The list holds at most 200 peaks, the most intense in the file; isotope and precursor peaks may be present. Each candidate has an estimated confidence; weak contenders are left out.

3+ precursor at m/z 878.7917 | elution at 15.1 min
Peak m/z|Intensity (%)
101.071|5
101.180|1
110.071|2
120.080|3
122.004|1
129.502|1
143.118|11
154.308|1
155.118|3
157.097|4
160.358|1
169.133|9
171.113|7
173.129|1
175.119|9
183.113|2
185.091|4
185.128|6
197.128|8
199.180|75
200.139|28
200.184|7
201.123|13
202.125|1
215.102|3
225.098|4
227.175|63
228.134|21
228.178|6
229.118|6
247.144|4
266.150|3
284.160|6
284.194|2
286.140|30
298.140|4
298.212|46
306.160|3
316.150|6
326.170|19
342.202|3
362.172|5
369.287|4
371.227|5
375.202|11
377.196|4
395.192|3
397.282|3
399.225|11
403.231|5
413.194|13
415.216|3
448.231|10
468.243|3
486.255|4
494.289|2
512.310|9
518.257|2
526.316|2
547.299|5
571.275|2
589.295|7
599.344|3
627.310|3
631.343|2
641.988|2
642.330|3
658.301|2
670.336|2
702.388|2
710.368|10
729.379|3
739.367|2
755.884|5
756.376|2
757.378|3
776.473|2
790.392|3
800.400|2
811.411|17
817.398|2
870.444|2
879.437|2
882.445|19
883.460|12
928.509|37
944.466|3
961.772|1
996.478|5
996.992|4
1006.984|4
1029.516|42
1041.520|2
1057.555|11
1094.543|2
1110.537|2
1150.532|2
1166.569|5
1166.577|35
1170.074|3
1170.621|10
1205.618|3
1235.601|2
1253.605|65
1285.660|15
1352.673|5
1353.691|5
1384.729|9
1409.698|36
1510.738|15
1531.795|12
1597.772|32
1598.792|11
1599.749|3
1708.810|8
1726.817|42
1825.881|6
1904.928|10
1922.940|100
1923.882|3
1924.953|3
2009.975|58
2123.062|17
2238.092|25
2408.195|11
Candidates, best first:
1. LIAVDISPVESTGVSHFATYVAAMR: 99%
PTMs: none
Formula: C118H188N30O36S
Calculated mass: 2633.3523 Da
Precursor error: +0.4 ppm
Intensity explained: 75%
Bonds covered: 23 of 24
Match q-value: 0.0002
Observed mass: 2633.353 Da
Stretches of unproven order: none
Assigned peaks: 1922.940: y_18, 199.180: a_2, 1253.605: y_11, 227.175: b_2, 2009.975: y_19, 298.212: b_3, 1029.516: y_9, 1726.817: y_16, 1409.698: y_13, 1166.577: y_10, 1597.772: y_15, 286.140: internal AVD, 2238.092: y_21, 326.170: internal PVE, 882.445: y_8, 2123.062: y_20, 811.411: y_7, 1510.738: y_14, 201.123: internal IS, 399.225: internal IAVD, 2408.195: y_23, 143.118: internal AV-CO, 710.368: y_6, 1904.928: y_18-H2O, 448.231: y_4, 512.310: b_5, 175.119: y_1, 169.133: internal PV-CO, 197.128: internal PV, 1708.810: y_16-H2O, 171.113: internal AV, 200.184: a_2 isotope, 228.178: b_2 isotope, 316.150: internal DIS, 185.128: internal IA, 1825.881: y_17, 229.118: internal DI, 284.160: internal SPV, 996.478: y_19-H2O++, 547.299: y_5, 755.884: y_14++, 1352.673: y_12, 185.091: internal SP, 157.097: internal GV, 996.992: y_19-NH3++, 369.287: a_4, 298.140: internal DIS-H2O, 377.196: y_3, 225.098: internal SH, 306.160: y_2, 627.310: y_11++, 397.282: b_4, 415.216: internal VDIS, 120.080: immonium F, 790.392: y_15-H2O++, 215.102: internal VD, 266.150: internal SPV-H2O, 1235.601: y_11-H2O, 183.113: internal IS-H2O, 110.071: immonium H, 284.194: internal IAV, 1110.537: y_21-H2O++, 571.275: internal PVESTG, 494.289: b_5-H2O, 202.125: internal IS isotope, 173.129: internal IS-CO

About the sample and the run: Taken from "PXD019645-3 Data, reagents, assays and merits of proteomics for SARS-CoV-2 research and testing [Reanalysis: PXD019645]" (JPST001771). Sample conditions: material: cells. Proteins were subjected to digestion with trypsin. Mass spectrometer used: Orbitrap Fusion Lumos.